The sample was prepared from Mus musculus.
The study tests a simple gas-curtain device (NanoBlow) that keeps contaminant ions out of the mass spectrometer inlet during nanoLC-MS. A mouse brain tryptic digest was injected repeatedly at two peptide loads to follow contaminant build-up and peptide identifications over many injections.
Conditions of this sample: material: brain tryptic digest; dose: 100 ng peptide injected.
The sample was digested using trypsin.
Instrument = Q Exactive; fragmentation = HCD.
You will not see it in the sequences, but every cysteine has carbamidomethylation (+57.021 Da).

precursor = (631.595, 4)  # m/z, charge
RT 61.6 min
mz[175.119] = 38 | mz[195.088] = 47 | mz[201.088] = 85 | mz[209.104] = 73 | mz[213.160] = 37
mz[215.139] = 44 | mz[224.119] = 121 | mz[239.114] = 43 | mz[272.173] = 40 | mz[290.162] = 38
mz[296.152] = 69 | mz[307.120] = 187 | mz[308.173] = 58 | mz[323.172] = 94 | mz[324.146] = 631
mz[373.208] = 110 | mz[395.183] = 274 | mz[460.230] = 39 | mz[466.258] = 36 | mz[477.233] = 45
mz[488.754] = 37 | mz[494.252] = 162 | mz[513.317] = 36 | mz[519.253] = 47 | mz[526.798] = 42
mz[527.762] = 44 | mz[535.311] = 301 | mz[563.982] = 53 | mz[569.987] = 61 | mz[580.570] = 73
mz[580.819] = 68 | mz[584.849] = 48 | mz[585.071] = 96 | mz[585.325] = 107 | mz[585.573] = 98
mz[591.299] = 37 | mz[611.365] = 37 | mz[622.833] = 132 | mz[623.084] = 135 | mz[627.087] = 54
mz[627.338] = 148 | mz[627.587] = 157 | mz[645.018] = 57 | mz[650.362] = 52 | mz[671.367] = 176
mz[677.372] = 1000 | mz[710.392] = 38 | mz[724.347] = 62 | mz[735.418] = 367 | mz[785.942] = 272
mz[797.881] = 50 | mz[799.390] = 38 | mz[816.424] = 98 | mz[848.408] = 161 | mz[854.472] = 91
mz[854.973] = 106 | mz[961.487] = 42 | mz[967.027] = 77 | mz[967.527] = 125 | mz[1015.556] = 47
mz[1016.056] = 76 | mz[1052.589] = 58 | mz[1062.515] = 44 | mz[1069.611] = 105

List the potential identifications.
WHAVPPQHTLGMVPGSSISLRPR (firm, 99%)

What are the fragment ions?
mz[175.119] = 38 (y1) | mz[195.088] = 47 (?) | mz[201.088] = 85 (?) | mz[209.104] = 73 (HA internal) | mz[213.160] = 37 (?)
mz[215.139] = 44 (TL internal) | mz[224.119] = 121 (?) | mz[239.114] = 43 (HT internal) | mz[272.173] = 40 (y2) | mz[290.162] = 38 (?)
mz[296.152] = 69 (b5 2+) | mz[307.120] = 187 (?) | mz[308.173] = 58 (HAV internal) | mz[323.172] = 94 (PPQ internal) | mz[324.146] = 631 (b2)
mz[373.208] = 110 (?) | mz[395.183] = 274 (b3) | mz[460.230] = 39 (PPQH internal) | mz[466.258] = 36 (a4) | mz[477.233] = 45 (b8 2+)
mz[488.754] = 37 (?) | mz[494.252] = 162 (b4) | mz[513.317] = 36 (?) | mz[519.253] = 47 (b9-NH3 2+) | mz[526.798] = 42 (y10-NH3 2+)
mz[527.762] = 44 (b9 2+) | mz[535.311] = 301 (y10 2+) | mz[563.982] = 53 (?) | mz[569.987] = 61 (y16 3+) | mz[580.570] = 73 (?)
mz[580.819] = 68 (?) | mz[584.849] = 48 (y11 2+) | mz[585.071] = 96 (y22 4+) | mz[585.325] = 107 (y22 4+ isotope) | mz[585.573] = 98 (y22 4+ 2nd isotope)
mz[591.299] = 37 (b5) | mz[611.365] = 37 (y5-NH3) | mz[622.833] = 132 (?) | mz[623.084] = 135 (?) | mz[627.087] = 54 (prec-H2O 4+)
mz[627.338] = 148 (prec-NH3 4+) | mz[627.587] = 157 (prec-NH3 4+ isotope) | mz[645.018] = 57 (y18 3+) | mz[650.362] = 52 (y12 2+) | mz[671.367] = 176 (?)
mz[677.372] = 1000 (y19 3+) | mz[710.392] = 38 (y20 3+) | mz[724.347] = 62 (?) | mz[735.418] = 367 (y14 2+) | mz[785.942] = 272 (y15 2+)
mz[797.881] = 50 (?) | mz[799.390] = 38 (b7-NH3) | mz[816.424] = 98 (b7) | mz[848.408] = 161 (?) | mz[854.472] = 91 (y16 2+)
mz[854.973] = 106 (y16 2+ isotope) | mz[961.487] = 42 (?) | mz[967.027] = 77 (y18 2+) | mz[967.527] = 125 (y18 2+ isotope) | mz[1015.556] = 47 (y19 2+)
mz[1016.056] = 76 (y19 2+ isotope) | mz[1052.589] = 58 (y10-NH3) | mz[1062.515] = 44 (?) | mz[1069.611] = 105 (y10)